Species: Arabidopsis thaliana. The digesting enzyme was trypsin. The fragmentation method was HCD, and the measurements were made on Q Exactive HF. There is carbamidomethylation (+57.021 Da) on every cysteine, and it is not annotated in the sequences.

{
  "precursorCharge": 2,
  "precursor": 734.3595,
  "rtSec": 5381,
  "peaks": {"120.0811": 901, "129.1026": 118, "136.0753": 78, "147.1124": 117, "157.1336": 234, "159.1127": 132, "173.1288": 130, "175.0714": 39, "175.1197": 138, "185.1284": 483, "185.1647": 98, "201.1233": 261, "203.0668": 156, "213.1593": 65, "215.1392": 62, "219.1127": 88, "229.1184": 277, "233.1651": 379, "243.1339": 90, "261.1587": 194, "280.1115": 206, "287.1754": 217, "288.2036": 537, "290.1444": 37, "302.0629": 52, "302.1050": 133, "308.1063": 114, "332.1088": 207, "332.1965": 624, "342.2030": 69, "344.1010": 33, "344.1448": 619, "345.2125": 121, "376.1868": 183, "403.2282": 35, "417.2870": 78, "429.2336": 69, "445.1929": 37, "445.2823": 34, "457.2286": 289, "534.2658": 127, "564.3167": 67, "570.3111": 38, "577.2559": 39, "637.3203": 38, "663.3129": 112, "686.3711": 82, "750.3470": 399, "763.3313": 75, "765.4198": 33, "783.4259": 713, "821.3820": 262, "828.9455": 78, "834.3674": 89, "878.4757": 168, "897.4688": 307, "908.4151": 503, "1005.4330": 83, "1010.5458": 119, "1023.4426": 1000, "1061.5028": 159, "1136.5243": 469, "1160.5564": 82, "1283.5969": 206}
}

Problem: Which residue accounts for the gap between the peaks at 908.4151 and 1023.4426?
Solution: Measured gap 115.0275 versus residue mass 115.0269: a match to aspartate (D).

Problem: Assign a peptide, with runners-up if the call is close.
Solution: LAFLDSASEMDIR 99%

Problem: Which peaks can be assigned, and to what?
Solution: 175.1197 is y1, 288.2036 is y2, 403.2282 is y3, 534.2658 is y4, 663.3129 is y5, 750.3470 is y6, 821.3820 is y7, 908.4151 is y8, 1023.4426 is y9, 1136.5243 is y10, 1283.5969 is y11, 185.1284 is b2, 332.1965 is b3, 445.2823 is b4, 1005.4330 is y9-H2O, 157.1336 is a2, 417.2870 is a4, 175.0714 is int(DS-CO), 201.1233 is int(LD-CO), 203.0668 is int(DS), 219.1127 is int(AF), 229.1184 is int(LD), 233.1651 is int(FL-CO), 261.1587 is int(FL), 376.1868 is int(FLD), 120.0811 is imm. F

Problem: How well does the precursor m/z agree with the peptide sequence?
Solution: A theoretical m/z of 734.3610 puts the error at -2.1 ppm.

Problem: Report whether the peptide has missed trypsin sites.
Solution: It has none.

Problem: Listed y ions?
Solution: y1, y2, y3, y4, y5, y6, y7, y8, y9, y10 and y11.

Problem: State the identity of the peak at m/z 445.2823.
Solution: The peak at m/z 445.2823 is b4: the first 4 residues (LAFL), charge 1+.